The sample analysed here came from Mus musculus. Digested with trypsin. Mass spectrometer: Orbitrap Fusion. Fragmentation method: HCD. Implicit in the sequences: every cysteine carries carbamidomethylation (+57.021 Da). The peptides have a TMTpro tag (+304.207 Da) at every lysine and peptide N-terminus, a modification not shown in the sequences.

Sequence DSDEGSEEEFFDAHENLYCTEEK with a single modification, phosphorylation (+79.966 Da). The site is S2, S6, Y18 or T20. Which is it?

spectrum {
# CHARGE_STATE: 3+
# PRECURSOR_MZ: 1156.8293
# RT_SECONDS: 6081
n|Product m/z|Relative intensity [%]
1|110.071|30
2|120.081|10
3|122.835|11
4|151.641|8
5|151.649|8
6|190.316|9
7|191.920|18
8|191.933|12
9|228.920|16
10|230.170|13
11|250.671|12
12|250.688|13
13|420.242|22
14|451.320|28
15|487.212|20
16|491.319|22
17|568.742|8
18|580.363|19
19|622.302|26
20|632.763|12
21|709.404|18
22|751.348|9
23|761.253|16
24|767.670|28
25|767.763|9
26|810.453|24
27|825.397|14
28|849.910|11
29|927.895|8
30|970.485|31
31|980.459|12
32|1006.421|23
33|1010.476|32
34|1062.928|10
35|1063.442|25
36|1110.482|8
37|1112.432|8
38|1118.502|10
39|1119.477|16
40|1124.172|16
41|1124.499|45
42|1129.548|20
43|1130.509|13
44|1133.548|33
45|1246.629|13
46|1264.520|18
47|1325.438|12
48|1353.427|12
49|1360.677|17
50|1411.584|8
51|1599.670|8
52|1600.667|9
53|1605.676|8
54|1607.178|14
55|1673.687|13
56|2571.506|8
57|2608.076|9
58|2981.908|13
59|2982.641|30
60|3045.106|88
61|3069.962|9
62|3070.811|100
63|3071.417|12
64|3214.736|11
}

ion(s): b3 at 622.302 and b4 at 751.348 | fits: S6 | does not fit: S2. Placement on S6 fits y6 at 1133.548, y7 at 1246.629 and y8 at 1360.677; placement on Y18 does not. The fragment evidence, y4 at 810.453, y5 at 970.485 and y6 at 1133.548, agrees with S6 but not with T20. S6 is the modified position, so the peptide reads DSDEGS[Phospho]EEEFFDAHENLYCTEEK.

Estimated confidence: near certain, 99%
Fragment assignments: 1124.499 (precursor-H3PO4^3 13C) | 1133.548 (y6) | 970.485 (y5) | 110.071 (imm(H)) | 451.320 (y1) | 622.302 (b3) | 810.453 (y4) | 1006.421 (b7-H3PO4) | 420.242 (b1) | 580.363 (y2) | 709.404 (y3) | 1264.520 (b9-H3PO4) | 1360.677 (y8) | 1119.477 (b17-H3PO4^2) | 1124.172 (precursor-H3PO4^3) | 1673.687 (b12-H3PO4) | 1246.629 (y7) | 980.459 (y13^2) | 1062.928 (b16-H3PO4^2) | 120.081 (imm(F)) | 751.348 (b4) | 1411.584 (b10-H3PO4)